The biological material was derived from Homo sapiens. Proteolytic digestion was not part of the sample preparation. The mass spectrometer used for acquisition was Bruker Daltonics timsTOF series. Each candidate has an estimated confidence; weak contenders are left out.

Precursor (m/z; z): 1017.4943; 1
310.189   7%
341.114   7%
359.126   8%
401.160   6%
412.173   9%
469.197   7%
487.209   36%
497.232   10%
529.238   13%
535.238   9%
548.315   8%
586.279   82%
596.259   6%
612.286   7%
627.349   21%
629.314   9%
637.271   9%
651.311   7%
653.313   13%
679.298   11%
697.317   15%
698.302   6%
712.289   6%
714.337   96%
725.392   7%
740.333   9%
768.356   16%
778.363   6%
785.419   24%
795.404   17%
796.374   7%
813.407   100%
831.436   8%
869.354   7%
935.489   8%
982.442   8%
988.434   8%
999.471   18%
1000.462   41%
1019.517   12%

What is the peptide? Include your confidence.
GEDGKVQVW - 99%

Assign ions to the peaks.
831.44 -> y7, 359.13 -> b4, 487.21 -> b5, 586.28 -> b6, 714.34 -> b7, 813.41 -> b8, 341.11 -> b4-H2O, 469.20 -> b5-H2O, 697.32 -> b7-NH3, 795.40 -> b8-H2O, 796.37 -> b8-NH3, 785.42 -> a8, 999.47 -> parent-H2O, 1000.46 -> parent-NH3

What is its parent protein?
Telomerase protein component 1 (TEP1, Q99973), residues 1903 to 1911.

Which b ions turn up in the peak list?
b4, b5, b6, b7 and b8.

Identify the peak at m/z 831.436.
The m/z 831.436 peak is y7, meaning the last 7 residues (DGKVQVW), charge 1+.

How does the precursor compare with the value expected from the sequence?
The computed m/z is 1017.5000; the error is therefore -5.6 ppm.